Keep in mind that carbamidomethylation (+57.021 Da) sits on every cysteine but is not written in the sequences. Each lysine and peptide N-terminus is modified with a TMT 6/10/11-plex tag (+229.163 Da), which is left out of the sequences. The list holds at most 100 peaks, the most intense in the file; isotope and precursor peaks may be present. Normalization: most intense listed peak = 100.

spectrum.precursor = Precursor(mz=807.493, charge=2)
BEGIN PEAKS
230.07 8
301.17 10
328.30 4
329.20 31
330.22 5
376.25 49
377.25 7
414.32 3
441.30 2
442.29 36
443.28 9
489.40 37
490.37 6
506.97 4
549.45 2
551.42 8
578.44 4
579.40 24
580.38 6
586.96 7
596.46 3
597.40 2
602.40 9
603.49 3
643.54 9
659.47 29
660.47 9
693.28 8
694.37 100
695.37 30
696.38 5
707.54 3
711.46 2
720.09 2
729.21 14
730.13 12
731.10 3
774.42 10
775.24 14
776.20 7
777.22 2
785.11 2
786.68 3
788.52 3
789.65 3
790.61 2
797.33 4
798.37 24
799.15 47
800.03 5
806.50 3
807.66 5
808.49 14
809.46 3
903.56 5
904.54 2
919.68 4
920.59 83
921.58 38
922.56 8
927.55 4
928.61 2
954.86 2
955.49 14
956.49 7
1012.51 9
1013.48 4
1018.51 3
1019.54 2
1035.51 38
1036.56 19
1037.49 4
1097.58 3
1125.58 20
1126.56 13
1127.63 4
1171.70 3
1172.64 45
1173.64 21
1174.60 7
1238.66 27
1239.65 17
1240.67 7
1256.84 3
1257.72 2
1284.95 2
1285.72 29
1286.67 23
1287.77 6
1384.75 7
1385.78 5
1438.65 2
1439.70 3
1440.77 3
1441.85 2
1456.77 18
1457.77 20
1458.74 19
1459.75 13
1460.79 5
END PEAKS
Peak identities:
y1 +K 376.25
y2 +I 489.40
y3 +I 602.40
y4 +G 659.47
y6 +NF 920.59
y7 +D 1035.51
y8 +H 1172.64
y9 +L 1285.72
y9²⁺ 643.54
b1 +V 329.20
b2 +L 442.29
b3 +H 579.40
b4 +D 694.37
b6 +NF 955.49
b7 +G 1012.51
b8 +I 1125.58
b9 +I 1238.66
y5-H2O 788.52
y6-NH3 903.56
y7-NH3 1018.51
a1 301.17
a2 414.32
a3 551.42
a6 927.55
a8 1097.58
parent-H2O²⁺ 798.37
y1 isotope 377.25
b2 isotope 443.28
y2 isotope 490.37
b3 isotope 580.38
y3 isotope 603.49
y4 isotope 660.47
b4 isotope 695.37
y6-NH3 isotope 904.54
y6 isotope 921.58
b6 isotope 956.49
b7 isotope 1013.48
y7 isotope 1036.56
b8 isotope 1126.56
y8 isotope 1173.64
b9 isotope 1239.65
y9 isotope 1286.67
Shortlist: {"VLHDNFGIIK": 0.99}
Modified residues: only the fixed ones | Monoisotopic mass: 1612.9707 Da | Intensity explained: 71% | Observed mass: 1612.971 Da

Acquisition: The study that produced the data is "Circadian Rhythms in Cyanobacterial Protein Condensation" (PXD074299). Taxonomy: Synechococcus elongatus PCC 7942 = FACHB-805. The sample: strain: PCC 7942; time: dusk; extract: insoluble pellet fraction. Digestion of the proteins employed trypsin. The instrument in this experiment was Orbitrap Fusion Lumos; ions were fragmented by CID. The fragment scans are low resolution (about ±0.5 m/z).